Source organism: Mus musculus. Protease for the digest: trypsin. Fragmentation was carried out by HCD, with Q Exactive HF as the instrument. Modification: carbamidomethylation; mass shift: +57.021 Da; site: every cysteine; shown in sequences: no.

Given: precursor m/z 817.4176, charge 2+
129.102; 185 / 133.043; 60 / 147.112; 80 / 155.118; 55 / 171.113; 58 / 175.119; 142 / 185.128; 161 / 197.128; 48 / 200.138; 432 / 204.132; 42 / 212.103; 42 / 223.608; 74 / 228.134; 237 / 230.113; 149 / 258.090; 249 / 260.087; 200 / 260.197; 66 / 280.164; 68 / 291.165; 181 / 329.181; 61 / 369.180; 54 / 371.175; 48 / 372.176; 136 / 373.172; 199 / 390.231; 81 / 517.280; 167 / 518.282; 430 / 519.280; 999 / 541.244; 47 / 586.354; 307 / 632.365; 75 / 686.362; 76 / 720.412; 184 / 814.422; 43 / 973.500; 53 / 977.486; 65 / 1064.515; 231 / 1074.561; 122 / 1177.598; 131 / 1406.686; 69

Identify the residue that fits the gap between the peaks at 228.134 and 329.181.
gap=101.047; residue=threonine (T); residue mass=101.048

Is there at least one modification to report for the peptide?
No.

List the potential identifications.
  NITQLSYQSHMALK, probability 99%

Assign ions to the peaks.
a2 200.138, b2 228.134, y9 1064.515, y1-H2O 129.102, y10 1177.598, y1 147.112, y6 686.362, y2 260.197, y8 977.486, b3 329.181, y7 814.422